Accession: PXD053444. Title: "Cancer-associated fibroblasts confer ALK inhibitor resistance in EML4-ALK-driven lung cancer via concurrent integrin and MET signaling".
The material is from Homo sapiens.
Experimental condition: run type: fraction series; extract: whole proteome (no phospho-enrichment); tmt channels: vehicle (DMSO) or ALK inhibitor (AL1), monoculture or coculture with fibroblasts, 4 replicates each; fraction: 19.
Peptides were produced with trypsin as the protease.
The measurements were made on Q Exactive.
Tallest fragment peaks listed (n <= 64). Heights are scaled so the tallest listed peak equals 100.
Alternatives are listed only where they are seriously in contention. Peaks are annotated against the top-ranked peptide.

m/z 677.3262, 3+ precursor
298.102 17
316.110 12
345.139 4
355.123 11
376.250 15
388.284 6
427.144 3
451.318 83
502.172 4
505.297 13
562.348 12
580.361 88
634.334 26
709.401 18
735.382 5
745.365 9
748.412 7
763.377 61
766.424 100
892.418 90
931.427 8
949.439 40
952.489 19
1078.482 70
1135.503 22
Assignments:
internal EEG-H2O: 298.102
internal EEG: 316.110
b1: 376.250
y1: 451.318
b2: 505.297
y2-H2O: 562.348
y2: 580.361
b3: 634.334
y3: 709.401
a4: 735.382
b4-H2O: 745.365
y4-H2O: 748.412
b4: 763.377
y4: 766.424
b5: 892.418
b6-H2O: 931.427
b6: 949.439
y6: 952.489
b7: 1078.482
b8: 1135.503
Match: [TMTpro]-AEEEEGEGEGEEK[TMTpro] - almost certain
Modifications: a TMTpro tag on the N-terminus and a TMTpro tag on K13
Formula: C71[13C]14H134N16[15N]4O36
Matched intensity: 96%
Backbone bonds with an ion: 12 of 12
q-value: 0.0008
From protein: Supervillin (SVIL, O95425)
Location: 427-439
Species: Homo sapiens
Residues the ladder does not order: none